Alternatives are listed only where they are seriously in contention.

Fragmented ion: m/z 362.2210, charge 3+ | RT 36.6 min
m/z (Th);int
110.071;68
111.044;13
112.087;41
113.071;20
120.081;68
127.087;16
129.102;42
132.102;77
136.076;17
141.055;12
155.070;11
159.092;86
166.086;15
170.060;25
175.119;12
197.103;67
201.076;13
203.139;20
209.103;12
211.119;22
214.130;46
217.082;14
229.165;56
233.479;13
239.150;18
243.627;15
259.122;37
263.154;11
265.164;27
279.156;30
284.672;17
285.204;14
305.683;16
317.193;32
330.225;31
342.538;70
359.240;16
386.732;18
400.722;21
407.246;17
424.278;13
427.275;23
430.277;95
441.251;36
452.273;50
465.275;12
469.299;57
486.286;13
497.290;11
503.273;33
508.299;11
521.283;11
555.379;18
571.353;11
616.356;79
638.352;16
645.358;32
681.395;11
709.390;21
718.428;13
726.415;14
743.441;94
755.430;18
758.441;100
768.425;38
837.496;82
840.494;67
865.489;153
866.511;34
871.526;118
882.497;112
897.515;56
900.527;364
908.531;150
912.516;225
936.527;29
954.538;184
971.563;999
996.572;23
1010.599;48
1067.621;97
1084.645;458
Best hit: GRVRWARAL
ID confidence: very strong, 99%
Error: -0.2 ppm | Share of listed intensity explained: 30% | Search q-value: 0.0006 | Source protein: GRB2-related adapter protein 2 (GRAP2, O75791) | Location: 271-279 | Neutral mass: 1083.641 Da
Assignments: {"132.102": "y1", "203.139": "y2", "359.240": "y3", "430.277": "y4", "616.356": "y5", "386.732": "y6 2+", "871.526": "y7", "214.130": "b2", "469.299": "b4", "726.415": "b6", "755.430": "y6-NH3", "1010.599": "y8-NH3", "197.103": "b2-NH3", "452.273": "b4-NH3", "638.352": "b5-NH3", "709.390": "b6-NH3", "865.489": "b7-NH3", "936.527": "b8-NH3", "285.204": "a3", "1084.645": "parent", "112.087": "imm R-NH3", "159.092": "imm W"}

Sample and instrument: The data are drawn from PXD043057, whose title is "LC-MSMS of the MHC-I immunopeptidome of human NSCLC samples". The biological source of the sample is Homo sapiens. Sample details: material: lung tumor tissue; clinical group: non-small cell lung carcinoma; extract: MHC class I immunoprecipitation (W6/32), eluted peptides. The peptides under study were measured in the absence of a protease digestion step. MS instrument: orbitrap.